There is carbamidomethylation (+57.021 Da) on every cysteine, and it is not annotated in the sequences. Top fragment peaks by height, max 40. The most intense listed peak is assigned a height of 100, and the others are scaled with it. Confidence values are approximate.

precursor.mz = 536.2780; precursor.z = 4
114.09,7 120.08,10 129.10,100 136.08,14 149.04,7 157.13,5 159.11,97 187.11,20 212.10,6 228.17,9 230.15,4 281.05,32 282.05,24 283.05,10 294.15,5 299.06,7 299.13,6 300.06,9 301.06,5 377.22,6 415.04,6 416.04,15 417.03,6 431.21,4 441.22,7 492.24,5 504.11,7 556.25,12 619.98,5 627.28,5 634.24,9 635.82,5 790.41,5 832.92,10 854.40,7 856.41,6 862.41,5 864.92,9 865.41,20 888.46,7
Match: SVVKPNSYGDIKNLADFM[Oxidation]K
Estimated probability: 0.90
Modifications: oxidation on M18 | Theoretical neutral mass: 2141.0827 Da | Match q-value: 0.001 | Order not fixed by the main ion series: S1-V2, V3-K4, P5-K12, N13-L14, M18-K19
Assignments:
ion	m/z
Imm-F	120.08
y1-18	129.10
Imm-Y	136.08
a2	159.11
b2	187.11
y2-64	230.15
y2	294.15
int. PNS	299.13
y3-64	377.22
y3	441.22
y4-64	492.24
y4	556.25
y5	627.28
int. PNSYGD	634.24
y7-64	790.41
y15-64^2	832.92
y7	854.40
y15-17^2	856.41
y15^2	864.92

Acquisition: Metaproteomic analysis of biological traces recovered from historical garments to identify proteins from humans, microbes and other organisms. Thirteen textile samples were analysed. Sample conditions: material: biological traces on historical clothing; extract: SDS-PAGE single band, trypsin digest. Digestion protease: trypsin. The mass spectrometer used for acquisition was Orbitrap Astral.